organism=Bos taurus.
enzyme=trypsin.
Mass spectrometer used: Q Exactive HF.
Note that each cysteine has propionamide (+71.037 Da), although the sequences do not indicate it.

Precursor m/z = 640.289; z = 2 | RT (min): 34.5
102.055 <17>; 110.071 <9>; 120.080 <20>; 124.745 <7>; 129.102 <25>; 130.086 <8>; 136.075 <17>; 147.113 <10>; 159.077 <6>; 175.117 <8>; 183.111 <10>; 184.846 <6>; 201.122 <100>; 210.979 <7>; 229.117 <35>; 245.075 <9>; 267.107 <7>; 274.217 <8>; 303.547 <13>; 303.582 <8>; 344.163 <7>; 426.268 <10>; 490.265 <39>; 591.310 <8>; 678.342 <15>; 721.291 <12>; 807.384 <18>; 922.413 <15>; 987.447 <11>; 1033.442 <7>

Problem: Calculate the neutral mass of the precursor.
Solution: 1278.563 Da, i.e. (m/z − 1.00728) × 2.

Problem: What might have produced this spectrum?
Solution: DLEDESTPM[Oxidation]VK
Chance of being right: 99%
Other possibilities: -

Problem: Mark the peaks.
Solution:
a2	201.122
y4	490.265
b2	229.117
y1-H2O	129.102
y7	807.384
immonium E	102.055
y6	678.342
y8	922.413
y9-CH4SO	987.447
y4-CH4SO	426.268
y1	147.113
internal ED	245.075
y1-NH3	130.086
y5	591.310
internal PM[Oxidation]V	344.163
y9-H2O	1033.442

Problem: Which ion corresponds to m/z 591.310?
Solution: m/z 591.310 represents y5, namely the last 5 residues (TPMVK), charge 1+.

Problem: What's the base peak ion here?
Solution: m/z 201.122 is assigned as a2, that is, the first 2 residues (DL), charge 1+, minus CO.

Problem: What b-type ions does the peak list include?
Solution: b2.